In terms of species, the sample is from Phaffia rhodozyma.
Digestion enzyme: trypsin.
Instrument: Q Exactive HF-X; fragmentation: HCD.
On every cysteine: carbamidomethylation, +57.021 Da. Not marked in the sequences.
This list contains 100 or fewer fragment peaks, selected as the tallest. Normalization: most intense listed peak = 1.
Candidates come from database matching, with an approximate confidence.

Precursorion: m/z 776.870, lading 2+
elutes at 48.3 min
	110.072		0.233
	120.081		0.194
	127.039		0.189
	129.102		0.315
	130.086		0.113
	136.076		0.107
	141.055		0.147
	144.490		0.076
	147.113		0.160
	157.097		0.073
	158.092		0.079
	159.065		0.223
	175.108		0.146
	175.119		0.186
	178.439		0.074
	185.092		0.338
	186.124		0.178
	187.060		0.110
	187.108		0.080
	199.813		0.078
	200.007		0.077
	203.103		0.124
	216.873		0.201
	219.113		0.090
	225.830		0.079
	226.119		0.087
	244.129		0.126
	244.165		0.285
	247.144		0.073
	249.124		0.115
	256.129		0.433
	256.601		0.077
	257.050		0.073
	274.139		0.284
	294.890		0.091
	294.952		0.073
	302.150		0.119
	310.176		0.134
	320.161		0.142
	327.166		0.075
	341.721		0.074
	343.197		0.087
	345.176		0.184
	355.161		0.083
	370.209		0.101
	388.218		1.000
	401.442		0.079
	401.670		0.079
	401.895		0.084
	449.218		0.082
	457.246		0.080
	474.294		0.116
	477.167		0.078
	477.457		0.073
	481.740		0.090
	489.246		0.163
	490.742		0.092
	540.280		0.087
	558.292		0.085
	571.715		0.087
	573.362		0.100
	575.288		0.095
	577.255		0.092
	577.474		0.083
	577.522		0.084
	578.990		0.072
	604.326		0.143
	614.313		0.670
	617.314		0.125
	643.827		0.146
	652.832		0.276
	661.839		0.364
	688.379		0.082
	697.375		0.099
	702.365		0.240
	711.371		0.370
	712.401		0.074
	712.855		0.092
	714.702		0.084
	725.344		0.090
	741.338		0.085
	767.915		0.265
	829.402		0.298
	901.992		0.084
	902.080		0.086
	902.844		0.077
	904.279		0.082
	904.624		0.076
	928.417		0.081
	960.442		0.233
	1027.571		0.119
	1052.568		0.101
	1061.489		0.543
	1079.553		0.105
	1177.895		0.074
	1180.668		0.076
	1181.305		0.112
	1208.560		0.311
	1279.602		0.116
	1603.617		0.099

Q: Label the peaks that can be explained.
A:
y4+: 388.218
y6+: 614.313
y10+: 1061.489
b3-H2O+: 256.129
b2-H2O+: 185.092
y1-H2O+: 129.102
y11+: 1208.560
y8+: 829.402
b3+: 274.139
y9+: 960.442
immonium F: 120.081
b4+: 345.176
y1+: 147.113
a2+: 175.108
internal AFT: 320.161
internal TAA: 244.129
b2+: 203.103
internal AFT-H2O: 302.150
y12+: 1279.602
y1-NH3+: 130.086
y4-H2O+: 370.209
b6-H2O+: 575.288
y7-NH3+: 725.344
internal TAA-H2O: 226.119
internal QPE: 355.161
b4-H2O+: 327.166

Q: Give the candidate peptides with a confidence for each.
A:
1) TTAAFTMSQPEPGSK - 0.99

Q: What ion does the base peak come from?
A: m/z 388.218 is labelled y4+, which refers to the last 4 residues (PGSK), charge 1+.

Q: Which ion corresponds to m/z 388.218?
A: The signal at m/z 388.218 is annotated y4+: the last 4 residues (PGSK), charge 1+.

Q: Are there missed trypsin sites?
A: No missed sites.

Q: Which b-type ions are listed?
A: b2, b3 and b4.